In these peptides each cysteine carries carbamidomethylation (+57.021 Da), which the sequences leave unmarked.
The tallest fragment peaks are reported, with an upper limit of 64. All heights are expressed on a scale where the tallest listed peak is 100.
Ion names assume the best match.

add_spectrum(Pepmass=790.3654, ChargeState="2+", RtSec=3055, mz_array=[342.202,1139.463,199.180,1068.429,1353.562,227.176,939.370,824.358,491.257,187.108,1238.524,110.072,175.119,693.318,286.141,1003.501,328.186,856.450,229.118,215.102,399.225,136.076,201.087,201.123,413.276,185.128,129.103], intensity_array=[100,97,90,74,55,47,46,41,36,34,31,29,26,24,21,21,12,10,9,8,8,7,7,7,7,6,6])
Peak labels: y1+ at 175.12 | y4+ at 491.26 | y6+ at 693.32 | y7+ at 824.36 | y9+ at 1068.43 | y10+ at 1139.46 | y11+ at 1238.52 | y12+ at 1353.56 | b2+ at 227.18 | b3+ at 342.20 | a2+ at 199.18 | internal-DV-CO at 187.11 | internal-AE at 201.09 | internal-LD-CO at 201.12 | internal-DV at 215.10 | internal-LD at 229.12 | internal-DVA at 286.14 | internal-LDV at 328.19 | internal-LDVA at 399.23
Sequence: ILDVAEDMSDTQSR (firm)
PTMs: none; Molecular formula: C63H106N18O27S; Source protein: Aspartate carbamoyltransferase catalytic subunit (NMQ05_08820, A0ACD4BAG2); Residues whose order the peaks leave open: E6-D7, S9-D10, T11-S13

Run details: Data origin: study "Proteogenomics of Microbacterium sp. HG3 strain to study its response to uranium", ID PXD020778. Organism of origin: Microbacterium sp. Sample details: strain: HG3. Proteolysis was carried out with trypsin. Recorded on Q Exactive HF.